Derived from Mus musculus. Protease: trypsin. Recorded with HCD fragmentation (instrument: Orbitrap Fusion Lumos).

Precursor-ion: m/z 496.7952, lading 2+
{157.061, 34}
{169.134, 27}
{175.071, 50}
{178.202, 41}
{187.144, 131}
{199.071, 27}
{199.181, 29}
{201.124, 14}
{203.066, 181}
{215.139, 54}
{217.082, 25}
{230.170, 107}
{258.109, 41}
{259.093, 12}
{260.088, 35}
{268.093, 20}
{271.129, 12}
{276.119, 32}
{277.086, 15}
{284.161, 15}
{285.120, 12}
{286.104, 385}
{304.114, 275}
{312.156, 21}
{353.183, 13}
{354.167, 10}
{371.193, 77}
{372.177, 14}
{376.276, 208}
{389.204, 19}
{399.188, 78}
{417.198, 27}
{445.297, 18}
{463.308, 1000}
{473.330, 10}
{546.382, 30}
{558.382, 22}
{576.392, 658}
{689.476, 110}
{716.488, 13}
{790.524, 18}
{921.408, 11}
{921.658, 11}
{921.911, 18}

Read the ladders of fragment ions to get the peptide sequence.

Precursor at m/z 496.7952 and 2+, hence neutral mass 991.576 Da.

With water plus a proton (19.018) as the starting point, the y ladder from the C-terminus reads:
y1 376.276: +357.258 = K(+229.16)
y2 463.308: +87.032 = S
y3 576.392: +113.084 = L/I
y4 689.476: +113.084 = L/I
y5 790.524: +101.048 = T
From: last y ion; to: whole peptide (MH+); difference: 202.06 = a mass that would fit A + M, or D + S

b series, N-terminal residue first, counted from a proton (1.007):
b2 203.066: +202.059 = a mass that would fit A + M, or D + S
b3 304.114: +101.048 = T
b4 417.198: +113.084 = L/I
MH+ - H2O - last b ion: 557.37 = a stretch that the mass alone does not identify

Partial sequence: {202.059}TLLSK[+229.1629]. L = Leu or Ile.

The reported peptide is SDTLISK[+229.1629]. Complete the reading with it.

202.059 Da is SD, whose residues add up to 202.059.
Calculated mass 991.575 Da; observed 991.576 Da.

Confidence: firm
Explained peaks: a2 = 175.071, internal TL-CO = 187.144, internal DT-H2O = 199.071, internal IS = 201.124, b2 = 203.066, internal TL = 215.139, internal DT = 217.082, tag ion = 230.170, a3 = 276.119, b3-H2O = 286.104, b3 = 304.114, y1 = 376.276, a4 = 389.204, b4-H2O = 399.188, b4 = 417.198, y2-H2O = 445.297, y2 = 463.308, y3-H2O = 558.382, y3 = 576.392, y4 = 689.476, y5 = 790.524